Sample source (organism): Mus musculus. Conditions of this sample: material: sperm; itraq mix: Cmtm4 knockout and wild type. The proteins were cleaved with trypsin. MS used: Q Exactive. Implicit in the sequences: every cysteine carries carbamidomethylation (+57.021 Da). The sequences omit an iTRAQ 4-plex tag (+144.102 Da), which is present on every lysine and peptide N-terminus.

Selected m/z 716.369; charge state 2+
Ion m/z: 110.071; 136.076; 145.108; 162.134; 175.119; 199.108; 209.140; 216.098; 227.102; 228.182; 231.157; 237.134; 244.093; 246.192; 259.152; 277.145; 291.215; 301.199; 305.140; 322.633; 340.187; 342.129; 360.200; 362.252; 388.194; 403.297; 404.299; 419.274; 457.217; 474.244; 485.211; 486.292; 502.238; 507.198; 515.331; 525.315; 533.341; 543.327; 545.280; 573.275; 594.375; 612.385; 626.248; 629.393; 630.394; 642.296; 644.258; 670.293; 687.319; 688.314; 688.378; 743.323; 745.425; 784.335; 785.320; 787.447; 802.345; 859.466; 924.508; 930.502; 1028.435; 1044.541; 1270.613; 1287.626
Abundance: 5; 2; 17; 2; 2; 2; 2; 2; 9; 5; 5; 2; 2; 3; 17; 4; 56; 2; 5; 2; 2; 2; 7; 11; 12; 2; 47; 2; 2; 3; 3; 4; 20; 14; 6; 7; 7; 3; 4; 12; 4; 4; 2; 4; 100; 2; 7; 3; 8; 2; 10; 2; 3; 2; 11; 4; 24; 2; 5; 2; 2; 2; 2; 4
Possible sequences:
- NENANDPELK, 0.99
Calculated mass: 1430.7245 Da
Explained intensity: 76%
Bonds covered: 9 of 9
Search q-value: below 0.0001
Protein match: DnaJ homolog subfamily C member 10 (Dnajc10, Q9DC23)
Residues: 376-385
Taxon: Mus musculus
Observed mass: 1430.723 Da
Residues whose order the peaks leave open: none
Fragment assignments:
- y1, 291.22
- y2, 404.30
- y3, 533.34
- y4, 630.39
- y5, 745.43
- y6, 859.47
- y7, 930.50
- y8, 1044.54
- b1, 259.15
- b2, 388.19
- b3, 502.24
- b4, 573.28
- b5, 687.32
- b6, 802.35
- b8, 1028.44
- y3-H2O, 515.33
- y4-H2O, 612.39
- b3-NH3, 485.21
- b5-NH3, 670.29
- b6-H2O, 784.34
- b6-NH3, 785.32
- a1, 231.16
- a2, 360.20
- a3, 474.24
- a4, 545.28
- PE-CO internal, 199.11
- EN-CO internal, 216.10
- PE internal, 227.10
- EN internal, 244.09
- PEL internal, 340.19
- DPE internal, 342.13
- intact tag, 145.11